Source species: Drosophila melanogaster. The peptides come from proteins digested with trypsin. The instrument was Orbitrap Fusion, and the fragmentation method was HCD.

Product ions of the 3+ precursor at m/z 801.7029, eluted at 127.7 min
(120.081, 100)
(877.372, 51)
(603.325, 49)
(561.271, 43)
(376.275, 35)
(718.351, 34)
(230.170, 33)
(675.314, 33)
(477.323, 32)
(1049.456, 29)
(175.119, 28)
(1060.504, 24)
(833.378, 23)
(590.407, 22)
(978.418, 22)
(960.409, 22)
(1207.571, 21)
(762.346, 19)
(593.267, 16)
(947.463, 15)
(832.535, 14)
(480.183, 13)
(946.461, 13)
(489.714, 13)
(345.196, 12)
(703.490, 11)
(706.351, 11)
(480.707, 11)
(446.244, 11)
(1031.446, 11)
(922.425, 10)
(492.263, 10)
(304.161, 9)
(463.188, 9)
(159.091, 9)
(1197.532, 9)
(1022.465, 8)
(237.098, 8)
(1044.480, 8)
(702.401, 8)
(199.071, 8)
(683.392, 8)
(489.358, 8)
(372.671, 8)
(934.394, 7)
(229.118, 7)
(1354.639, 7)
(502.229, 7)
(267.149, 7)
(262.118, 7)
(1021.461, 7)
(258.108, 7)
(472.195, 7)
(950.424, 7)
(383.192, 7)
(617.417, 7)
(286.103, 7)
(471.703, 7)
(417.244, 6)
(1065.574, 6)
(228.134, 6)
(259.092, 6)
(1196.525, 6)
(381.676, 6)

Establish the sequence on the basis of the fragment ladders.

The precursor at m/z 801.7029, charge 3+, has a neutral mass of 2402.087 Da.

y fragments, read from the C-terminus, starting with one water and one proton (19.018):
y1 175.119: +156.101 = R
y2 304.161: +129.042 = E
y3 417.244: +113.083 = L/I
y4 603.325: +186.081 = W
y5 718.351: +115.026 = D
y6 833.378: +115.027 = D
y7 946.461: +113.083 = L/I
y8 1060.504: +114.043 = N
y9 1207.571: +147.067 = F
y10 1354.639: +147.068 = F
Remaining mass between the last y ion and MH+: 1048.46 = an unassigned stretch

The b ladder begins at 1.007 (a proton) and is read from the N-terminus:
b1 345.196: +344.189 = D with the terminal +229.16
b2 446.244: +101.048 = T
b3 561.271: +115.027 = D
b4 675.314: +114.043 = N
b5 762.346: +87.032 = S
b6 877.372: +115.026 = D
b7 978.418: +101.046 = T
b8 1049.456: +71.038 = A
b9 1196.525: +147.069 = F

[TMT6plex]-DTDNSDTAFFNLDDWLER is the matched peptide, and its calculated mass is 2402.087 Da. Note that the steps do not separate L from I.

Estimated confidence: 99%
Fragment annotation:
  120.081 Imm-F
  159.091 Imm-W
  175.119 y1
  228.134 internal-NL
  229.118 internal-LD
  230.170 tag ion
  262.118 internal-FN
  304.161 y2
  345.196 b1
  417.244 y3
  446.244 b2
  561.271 b3
  603.325 y4
  675.314 b4
  718.351 y5
  762.346 b5
  833.378 y6
  877.372 b6
  946.461 y7
  947.463 y7 iso1
  950.424 a7
  960.409 b7-H2O
  978.418 b7
  1021.461 a8
  1022.465 a8 iso1
  1031.446 b8-H2O
  1049.456 b8
  1060.504 y8
  1196.525 b9
  1197.532 b9 iso1
  1207.571 y9
  1354.639 y10